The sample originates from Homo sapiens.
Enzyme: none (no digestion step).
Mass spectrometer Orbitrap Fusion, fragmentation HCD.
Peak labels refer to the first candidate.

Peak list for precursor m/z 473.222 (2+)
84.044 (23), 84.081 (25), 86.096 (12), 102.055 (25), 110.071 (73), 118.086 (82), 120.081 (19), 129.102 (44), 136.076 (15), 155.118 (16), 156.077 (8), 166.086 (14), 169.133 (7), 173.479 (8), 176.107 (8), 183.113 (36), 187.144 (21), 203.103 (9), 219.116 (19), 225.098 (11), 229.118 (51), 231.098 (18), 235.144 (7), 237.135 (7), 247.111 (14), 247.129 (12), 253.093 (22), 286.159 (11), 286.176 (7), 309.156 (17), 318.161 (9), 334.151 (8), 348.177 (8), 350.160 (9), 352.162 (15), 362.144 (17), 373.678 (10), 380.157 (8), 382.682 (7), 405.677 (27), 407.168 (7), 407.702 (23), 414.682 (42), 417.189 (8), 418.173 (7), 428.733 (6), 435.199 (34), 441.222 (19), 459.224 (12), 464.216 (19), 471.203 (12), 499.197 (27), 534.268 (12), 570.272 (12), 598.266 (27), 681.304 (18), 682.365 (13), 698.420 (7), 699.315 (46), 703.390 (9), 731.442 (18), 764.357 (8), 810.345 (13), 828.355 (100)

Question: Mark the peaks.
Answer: [(118.086, "y1"), (247.129, "y2"), (348.177, "y3"), (247.111, "b2"), (499.197, "b4"), (598.266, "b5"), (699.315, "b6"), (350.160, "b6++"), (828.355, "b7"), (414.682, "b7++"), (229.118, "y2-H2O"), (183.113, "b2-CH4SO"), (435.199, "b4-CH4SO"), (534.268, "b5-CH4SO"), (681.304, "b6-H2O"), (764.357, "b7-CH4SO"), (810.345, "b7-H2O"), (405.677, "b7-H2O++"), (219.116, "a2"), (471.203, "a4"), (570.272, "a5"), (441.222, "p-CH4SO++"), (464.216, "p-H2O++"), (203.103, "internal TE-CO"), (225.098, "internal DH-CO"), (231.098, "internal TE"), (237.135, "internal HV"), (253.093, "internal DH"), (352.162, "internal VDH"), (84.044, "immonium E-H2O"), (102.055, "immonium E"), (110.071, "immonium H")]

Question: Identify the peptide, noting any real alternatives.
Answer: M[+15.9949]VDHVTEV
How sure: confident

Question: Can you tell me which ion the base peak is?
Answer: That's b7 at m/z 828.355, in other words the first 7 residues (MVDHVTE), charge 1+.